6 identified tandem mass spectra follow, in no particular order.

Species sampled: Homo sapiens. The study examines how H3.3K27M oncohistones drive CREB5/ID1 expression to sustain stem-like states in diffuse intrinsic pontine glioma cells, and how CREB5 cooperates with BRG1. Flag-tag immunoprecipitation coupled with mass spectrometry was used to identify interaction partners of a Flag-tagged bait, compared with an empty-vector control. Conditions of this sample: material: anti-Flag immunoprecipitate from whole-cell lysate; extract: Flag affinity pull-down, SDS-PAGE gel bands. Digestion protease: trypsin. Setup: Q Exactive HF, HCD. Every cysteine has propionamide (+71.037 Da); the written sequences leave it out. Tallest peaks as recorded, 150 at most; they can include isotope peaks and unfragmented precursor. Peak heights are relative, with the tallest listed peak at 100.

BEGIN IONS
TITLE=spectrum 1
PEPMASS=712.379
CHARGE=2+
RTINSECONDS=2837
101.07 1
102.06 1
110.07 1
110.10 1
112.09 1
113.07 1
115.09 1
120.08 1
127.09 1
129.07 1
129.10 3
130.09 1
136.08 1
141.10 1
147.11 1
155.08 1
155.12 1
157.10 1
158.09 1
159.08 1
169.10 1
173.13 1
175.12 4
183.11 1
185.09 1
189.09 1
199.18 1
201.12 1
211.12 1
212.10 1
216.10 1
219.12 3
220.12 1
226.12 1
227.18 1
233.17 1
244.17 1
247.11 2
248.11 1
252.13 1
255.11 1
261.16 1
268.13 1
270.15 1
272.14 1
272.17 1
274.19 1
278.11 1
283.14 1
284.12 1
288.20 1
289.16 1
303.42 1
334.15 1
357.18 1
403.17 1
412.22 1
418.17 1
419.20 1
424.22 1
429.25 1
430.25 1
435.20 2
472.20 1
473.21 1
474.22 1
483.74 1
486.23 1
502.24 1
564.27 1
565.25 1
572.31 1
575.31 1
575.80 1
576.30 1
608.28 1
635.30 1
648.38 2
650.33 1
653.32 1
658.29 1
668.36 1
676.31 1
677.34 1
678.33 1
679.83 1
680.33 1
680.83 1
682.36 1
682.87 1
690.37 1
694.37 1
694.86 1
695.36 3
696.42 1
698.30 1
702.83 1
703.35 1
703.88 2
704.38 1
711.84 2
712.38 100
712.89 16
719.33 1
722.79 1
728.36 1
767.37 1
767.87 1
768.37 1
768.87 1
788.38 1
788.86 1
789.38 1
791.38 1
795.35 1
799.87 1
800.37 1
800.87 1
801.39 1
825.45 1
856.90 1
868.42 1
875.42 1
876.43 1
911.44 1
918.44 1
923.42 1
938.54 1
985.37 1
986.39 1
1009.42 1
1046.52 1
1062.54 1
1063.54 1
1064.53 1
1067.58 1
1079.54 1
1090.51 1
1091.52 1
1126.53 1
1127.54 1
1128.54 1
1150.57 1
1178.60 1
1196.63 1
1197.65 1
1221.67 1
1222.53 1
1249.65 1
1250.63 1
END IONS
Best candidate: AREEIETHIAVR
Confidence: 0.90
Alternatives: -
Peak labels:
| m/z | ion |
|---|---|
| 175.12 | y1+ |
| 274.19 | y2+ |
| 696.42 | y6+ |
| 825.45 | y7+ |
| 938.54 | y8+ |
| 1067.58 | y9+ |
| 1196.63 | y10+ |
| 357.18 | b3+ |
| 486.23 | b4+ |
| 728.36 | b6+ |
| 483.74 | b8++ |
| 1079.54 | b9+ |
| 1150.57 | b10+ |
| 575.80 | b10++ |
| 1249.65 | b11+ |
| 158.09 | y1-NH3+ |
| 1178.60 | y10-H2O+ |
| 668.36 | y11-NH3++ |
| 211.12 | b2-NH3+ |
| 1221.67 | a11+ |
| 703.88 | prec-NH3++ |
| 712.38 | prec++ |
| 102.06 | imm E |
| 110.07 | imm H |
| 112.09 | imm R-NH3 |
| 576.30 | b10++ iso1 |
| 704.38 | prec-NH3++ iso1 |
| 712.89 | prec++ iso1 |

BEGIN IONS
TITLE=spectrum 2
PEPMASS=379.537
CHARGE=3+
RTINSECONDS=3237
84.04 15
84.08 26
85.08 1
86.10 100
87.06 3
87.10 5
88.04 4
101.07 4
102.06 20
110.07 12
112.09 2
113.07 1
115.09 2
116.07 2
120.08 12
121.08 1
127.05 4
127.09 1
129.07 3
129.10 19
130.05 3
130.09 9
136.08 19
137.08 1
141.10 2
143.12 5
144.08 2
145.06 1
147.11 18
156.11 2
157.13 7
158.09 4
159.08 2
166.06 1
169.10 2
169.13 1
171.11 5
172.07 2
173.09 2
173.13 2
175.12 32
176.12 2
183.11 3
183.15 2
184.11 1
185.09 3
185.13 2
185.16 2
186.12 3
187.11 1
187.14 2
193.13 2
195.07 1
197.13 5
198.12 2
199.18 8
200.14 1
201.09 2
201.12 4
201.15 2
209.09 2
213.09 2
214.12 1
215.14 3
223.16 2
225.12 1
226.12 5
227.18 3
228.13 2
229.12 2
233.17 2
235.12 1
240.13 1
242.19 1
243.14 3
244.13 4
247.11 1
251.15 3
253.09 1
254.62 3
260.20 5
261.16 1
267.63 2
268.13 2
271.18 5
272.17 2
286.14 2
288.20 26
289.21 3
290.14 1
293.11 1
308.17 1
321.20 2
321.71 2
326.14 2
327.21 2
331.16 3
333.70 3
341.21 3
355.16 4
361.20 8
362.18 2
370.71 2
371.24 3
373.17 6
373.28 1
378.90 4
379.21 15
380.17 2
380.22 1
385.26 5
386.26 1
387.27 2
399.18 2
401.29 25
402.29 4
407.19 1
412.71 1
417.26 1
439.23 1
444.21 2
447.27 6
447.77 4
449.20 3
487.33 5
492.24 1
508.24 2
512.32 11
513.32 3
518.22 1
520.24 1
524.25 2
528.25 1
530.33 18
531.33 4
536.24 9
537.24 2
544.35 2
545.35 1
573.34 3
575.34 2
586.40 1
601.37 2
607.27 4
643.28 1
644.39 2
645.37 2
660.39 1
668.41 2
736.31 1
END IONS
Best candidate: DKEYAEIIR
Confidence: 0.99
Alternatives: -
Peak labels:
| m/z | ion |
|---|---|
| 175.12 | y1+ |
| 288.20 | y2+ |
| 401.29 | y3+ |
| 201.15 | y3++ |
| 530.33 | y4+ |
| 601.37 | y5+ |
| 244.13 | b2+ |
| 373.17 | b3+ |
| 536.24 | b4+ |
| 607.27 | b5+ |
| 736.31 | b6+ |
| 158.09 | y1-NH3+ |
| 271.18 | y2-NH3+ |
| 512.32 | y4-H2O+ |
| 226.12 | b2-H2O+ |
| 355.16 | b3-H2O+ |
| 518.22 | b4-H2O+ |
| 88.04 | a1+ |
| 508.24 | a4+ |
| 173.09 | int. AE-CO |
| 199.18 | int. II-CO |
| 201.09 | int. AE |
| 227.18 | int. II |
| 293.11 | int. EY |
| 84.04 | imm E-H2O |
| 84.08 | imm K-NH3 |
| 86.10 | imm L/I |
| 102.06 | imm E |
| 112.09 | imm R-NH3 |
| 136.08 | imm Y |
| 85.08 | imm K-NH3 iso1 |
| 87.10 | imm L/I iso1 |
| 137.08 | imm Y iso1 |
| 176.12 | y1+ iso1 |
| 289.21 | y2+ iso1 |
| 402.29 | y3+ iso1 |
| 513.32 | y4-H2O+ iso1 |
| 537.24 | b4+ iso1 |

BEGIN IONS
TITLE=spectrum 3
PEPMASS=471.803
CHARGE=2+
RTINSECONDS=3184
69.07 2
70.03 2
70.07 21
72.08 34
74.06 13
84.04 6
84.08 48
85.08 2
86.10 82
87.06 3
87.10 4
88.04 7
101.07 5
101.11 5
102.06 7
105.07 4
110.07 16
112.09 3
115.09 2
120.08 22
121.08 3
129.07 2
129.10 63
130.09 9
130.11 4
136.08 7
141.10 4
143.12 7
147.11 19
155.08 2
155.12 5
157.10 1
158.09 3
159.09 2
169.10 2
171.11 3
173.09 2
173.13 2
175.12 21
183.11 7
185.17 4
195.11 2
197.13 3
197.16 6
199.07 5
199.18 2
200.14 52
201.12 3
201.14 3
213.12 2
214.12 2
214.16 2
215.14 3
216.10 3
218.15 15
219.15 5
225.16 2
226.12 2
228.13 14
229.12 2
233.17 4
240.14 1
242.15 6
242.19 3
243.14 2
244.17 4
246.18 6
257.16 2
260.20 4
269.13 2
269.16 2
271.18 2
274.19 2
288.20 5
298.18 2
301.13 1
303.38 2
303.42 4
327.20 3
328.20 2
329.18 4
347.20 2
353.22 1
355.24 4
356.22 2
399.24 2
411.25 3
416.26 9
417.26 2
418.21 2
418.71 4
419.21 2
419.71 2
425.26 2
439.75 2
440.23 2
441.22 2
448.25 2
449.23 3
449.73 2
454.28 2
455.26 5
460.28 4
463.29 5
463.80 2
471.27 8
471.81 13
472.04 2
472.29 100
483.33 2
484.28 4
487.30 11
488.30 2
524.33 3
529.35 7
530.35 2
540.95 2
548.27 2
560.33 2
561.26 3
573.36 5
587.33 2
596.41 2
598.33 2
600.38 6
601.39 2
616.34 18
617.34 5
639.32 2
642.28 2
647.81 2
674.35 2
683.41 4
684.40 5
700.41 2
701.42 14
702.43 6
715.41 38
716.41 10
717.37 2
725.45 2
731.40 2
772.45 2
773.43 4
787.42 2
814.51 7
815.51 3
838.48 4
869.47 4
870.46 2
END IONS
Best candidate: KIQLLEAK
Confidence: 0.99
Alternatives: -
Peak labels:
| m/z | ion |
|---|---|
| 147.11 | y1+ |
| 218.15 | y2+ |
| 347.20 | y3+ |
| 460.28 | y4+ |
| 573.36 | y5+ |
| 701.42 | y6+ |
| 814.51 | y7+ |
| 242.19 | b2+ |
| 483.33 | b4+ |
| 596.41 | b5+ |
| 725.45 | b6+ |
| 129.10 | y1-H2O+ |
| 130.09 | y1-NH3+ |
| 200.14 | y2-H2O+ |
| 201.12 | y2-NH3+ |
| 329.18 | y3-H2O+ |
| 683.41 | y6-H2O+ |
| 684.40 | y6-NH3+ |
| 399.24 | y7-NH3++ |
| 225.16 | b2-NH3+ |
| 353.22 | b3-NH3+ |
| 233.17 | b4-H2O++ |
| 101.11 | a1+ |
| 463.29 | prec-NH3++ |
| 471.81 | prec++ |
| 355.24 | int. IQL |
| 356.22 | int. LLE |
| 484.28 | int. QLLE |
| 84.04 | imm E-H2O |
| 84.08 | imm K-NH3 |
| 86.10 | imm L/I |
| 101.07 | imm Q |
| 102.06 | imm E |
| 85.08 | imm K-NH3 iso1 |
| 87.10 | imm L/I iso1 |
| 130.11 | y1-H2O+ iso1 |
| 201.14 | y2-H2O+ iso1 |
| 463.80 | prec-NH3++ iso1 |
| 702.43 | y6+ iso1 |
| 815.51 | y7+ iso1 |

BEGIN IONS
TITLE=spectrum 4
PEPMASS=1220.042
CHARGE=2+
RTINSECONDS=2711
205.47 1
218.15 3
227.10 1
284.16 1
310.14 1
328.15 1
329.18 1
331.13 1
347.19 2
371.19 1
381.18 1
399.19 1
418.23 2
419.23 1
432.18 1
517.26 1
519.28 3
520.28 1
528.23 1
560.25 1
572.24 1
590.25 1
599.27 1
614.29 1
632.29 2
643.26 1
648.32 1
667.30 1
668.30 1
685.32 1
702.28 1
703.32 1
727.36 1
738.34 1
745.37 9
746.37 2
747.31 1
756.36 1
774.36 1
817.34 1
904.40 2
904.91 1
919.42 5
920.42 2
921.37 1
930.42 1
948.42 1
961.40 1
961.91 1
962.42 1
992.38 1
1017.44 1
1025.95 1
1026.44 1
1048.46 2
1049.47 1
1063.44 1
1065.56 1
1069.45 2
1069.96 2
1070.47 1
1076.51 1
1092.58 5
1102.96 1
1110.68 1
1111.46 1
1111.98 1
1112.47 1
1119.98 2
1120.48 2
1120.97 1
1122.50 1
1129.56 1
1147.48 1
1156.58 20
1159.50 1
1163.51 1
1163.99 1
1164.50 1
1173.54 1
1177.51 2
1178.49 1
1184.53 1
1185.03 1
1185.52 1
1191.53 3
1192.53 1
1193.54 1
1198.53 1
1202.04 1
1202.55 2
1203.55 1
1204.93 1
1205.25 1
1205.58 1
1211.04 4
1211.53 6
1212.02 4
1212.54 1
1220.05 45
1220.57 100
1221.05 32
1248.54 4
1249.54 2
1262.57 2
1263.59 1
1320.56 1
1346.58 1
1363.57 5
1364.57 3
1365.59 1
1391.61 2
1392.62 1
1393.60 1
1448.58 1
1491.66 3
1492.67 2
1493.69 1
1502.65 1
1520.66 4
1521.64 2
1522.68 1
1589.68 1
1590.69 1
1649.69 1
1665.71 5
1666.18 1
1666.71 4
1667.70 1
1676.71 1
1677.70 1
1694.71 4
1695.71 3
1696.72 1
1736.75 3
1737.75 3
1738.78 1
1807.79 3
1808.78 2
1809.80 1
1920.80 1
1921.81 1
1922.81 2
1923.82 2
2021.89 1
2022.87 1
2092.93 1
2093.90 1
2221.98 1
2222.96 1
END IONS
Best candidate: LSTSQDAACKDAEECPETAEAK
Confidence: 0.99
Alternatives: -
Peak labels:
| m/z | ion |
|---|---|
| 218.15 | y2+ |
| 347.19 | y3+ |
| 418.23 | y4+ |
| 519.28 | y5+ |
| 648.32 | y6+ |
| 745.37 | y7+ |
| 919.42 | y8+ |
| 1048.46 | y9+ |
| 1177.51 | y10+ |
| 1248.54 | y11+ |
| 1363.57 | y12+ |
| 1491.66 | y13+ |
| 1665.71 | y14+ |
| 1736.75 | y15+ |
| 1807.79 | y16+ |
| 904.40 | y16++ |
| 1922.81 | y17+ |
| 961.91 | y17++ |
| 1025.95 | y18++ |
| 1069.45 | y19++ |
| 1119.98 | y20++ |
| 1163.51 | y21++ |
| 517.26 | b5+ |
| 632.29 | b6+ |
| 703.32 | b7+ |
| 774.36 | b8+ |
| 948.42 | b9+ |
| 1076.51 | b10+ |
| 1191.53 | b11+ |
| 1262.57 | b12+ |
| 1391.61 | b13+ |
| 1520.66 | b14+ |
| 1694.71 | b15+ |
| 1920.80 | b17+ |
| 1111.46 | b20++ |
| 329.18 | y3-H2O+ |
| 727.36 | y7-H2O+ |
| 1159.50 | y10-H2O+ |
| 284.16 | b3-H2O+ |
| 371.19 | b4-H2O+ |
| 614.29 | b6-H2O+ |
| 685.32 | b7-H2O+ |
| 756.36 | b8-H2O+ |
| 1173.54 | b11-H2O+ |
| 1502.65 | b14-H2O+ |
| 1102.96 | b20-NH3++ |
| 1666.71 | a15+ |
| 1211.04 | prec-H2O++ |
| 227.10 | int. PE |
| 310.14 | int. PET-H2O |
| 328.15 | int. PET |
| 331.13 | int. SQD |
| 399.19 | int. PETA |
| 432.18 | int. TSQD |
| 528.23 | int. PETAE |
| 599.27 | int. PETAEA |
| 419.23 | y4+ iso1 |
| 520.28 | y5+ iso1 |
| 746.37 | y7+ iso1 |
| 920.42 | y8+ iso1 |
| 962.42 | y17++ iso1 |
| 1026.44 | y18++ iso1 |
| 1049.47 | y9+ iso1 |
| 1069.96 | y19++ iso1 |
| 1070.47 | y19++ iso2 |
| 1120.48 | y20++ iso1 |
| 1120.97 | y20++ iso2 |
| 1192.53 | b11+ iso1 |
| 1193.54 | b11+ iso2 |
| 1211.53 | prec-H2O++ iso1 |
| 1249.54 | y11+ iso1 |
| 1263.59 | b12+ iso1 |
| 1364.57 | y12+ iso1 |
| 1365.59 | y12+ iso2 |
| 1392.62 | b13+ iso1 |
| 1492.67 | y13+ iso1 |
| 1667.70 | a15+ iso1 |
| 1695.71 | b15+ iso1 |
| 1696.72 | b15+ iso2 |
| 1737.75 | y15+ iso1 |
| 1808.78 | y16+ iso1 |
| 1921.81 | b17+ iso1 |
| 1923.82 | y17+ iso1 |

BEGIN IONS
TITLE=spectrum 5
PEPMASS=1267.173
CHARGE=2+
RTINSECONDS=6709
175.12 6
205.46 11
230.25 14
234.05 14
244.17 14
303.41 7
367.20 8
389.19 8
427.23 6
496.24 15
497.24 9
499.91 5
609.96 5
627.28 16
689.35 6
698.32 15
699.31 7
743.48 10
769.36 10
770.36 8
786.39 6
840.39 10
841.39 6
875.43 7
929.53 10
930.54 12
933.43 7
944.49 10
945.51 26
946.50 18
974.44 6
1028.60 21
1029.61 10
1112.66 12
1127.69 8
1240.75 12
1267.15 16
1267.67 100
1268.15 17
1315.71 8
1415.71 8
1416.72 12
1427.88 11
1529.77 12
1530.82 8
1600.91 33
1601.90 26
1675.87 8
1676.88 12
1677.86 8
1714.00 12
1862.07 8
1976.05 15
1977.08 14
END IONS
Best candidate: ESQNVDFICSVLVVADQLLITR
Confidence: 0.90
Alternatives: -
Peak labels:
| m/z | ion |
|---|---|
| 175.12 | y1+ |
| 743.48 | y6+ |
| 929.53 | y8+ |
| 1028.60 | y9+ |
| 1127.69 | y10+ |
| 1240.75 | y11+ |
| 1600.91 | y14+ |
| 1714.00 | y15+ |
| 1976.05 | y17+ |
| 933.43 | b8+ |
| 1029.61 | y9+ iso1 |
| 1601.90 | y14+ iso1 |

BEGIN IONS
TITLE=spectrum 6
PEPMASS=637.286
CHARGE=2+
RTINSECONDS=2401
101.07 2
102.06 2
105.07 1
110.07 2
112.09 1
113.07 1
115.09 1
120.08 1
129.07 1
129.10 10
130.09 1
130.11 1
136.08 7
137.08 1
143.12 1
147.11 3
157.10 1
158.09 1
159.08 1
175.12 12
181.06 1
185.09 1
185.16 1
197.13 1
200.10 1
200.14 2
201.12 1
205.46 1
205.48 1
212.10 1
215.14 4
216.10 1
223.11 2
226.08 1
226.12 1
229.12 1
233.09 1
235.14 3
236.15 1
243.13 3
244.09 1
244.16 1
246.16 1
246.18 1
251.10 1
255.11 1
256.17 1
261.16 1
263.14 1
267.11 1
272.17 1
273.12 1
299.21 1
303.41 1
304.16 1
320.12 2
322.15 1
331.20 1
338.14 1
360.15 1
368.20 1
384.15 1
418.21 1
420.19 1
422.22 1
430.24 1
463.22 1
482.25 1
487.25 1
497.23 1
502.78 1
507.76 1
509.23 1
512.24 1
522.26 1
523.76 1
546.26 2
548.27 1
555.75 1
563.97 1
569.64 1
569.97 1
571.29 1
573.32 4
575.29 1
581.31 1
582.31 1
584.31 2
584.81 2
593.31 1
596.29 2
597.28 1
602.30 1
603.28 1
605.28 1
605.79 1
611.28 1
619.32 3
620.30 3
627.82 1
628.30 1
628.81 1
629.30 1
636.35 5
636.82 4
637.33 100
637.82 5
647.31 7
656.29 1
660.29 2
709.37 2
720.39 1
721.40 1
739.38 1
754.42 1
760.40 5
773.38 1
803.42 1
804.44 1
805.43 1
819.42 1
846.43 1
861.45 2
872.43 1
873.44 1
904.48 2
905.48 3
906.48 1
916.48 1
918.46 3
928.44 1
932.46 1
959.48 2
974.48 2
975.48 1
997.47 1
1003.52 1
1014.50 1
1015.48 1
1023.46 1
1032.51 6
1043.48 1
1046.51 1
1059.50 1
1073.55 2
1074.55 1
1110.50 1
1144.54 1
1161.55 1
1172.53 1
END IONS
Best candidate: YSSYLNSHM[+15.9949]R
Confidence: 0.99
Alternatives: -
Peak labels:
| m/z | ion |
|---|---|
| 175.12 | y1+ |
| 322.15 | y2+ |
| 660.29 | y5+ |
| 773.38 | y6+ |
| 1023.46 | y8+ |
| 512.24 | y8++ |
| 1110.50 | y9+ |
| 555.75 | y9++ |
| 251.10 | b2+ |
| 338.14 | b3+ |
| 158.09 | y1-NH3+ |
| 482.25 | y4-CH4SO+ |
| 596.29 | y5-CH4SO+ |
| 709.37 | y6-CH4SO+ |
| 872.43 | y7-CH4SO+ |
| 523.76 | y9-CH4SO++ |
| 233.09 | b2-H2O+ |
| 320.12 | b3-H2O+ |
| 223.11 | a2+ |
| 605.28 | prec-CH4SO++ |
| 110.07 | imm H |
| 112.09 | imm R-NH3 |
| 136.08 | imm Y |
| 137.08 | imm Y iso1 |
| 605.79 | prec-CH4SO++ iso1 |
| 873.44 | y7-CH4SO+ iso1 |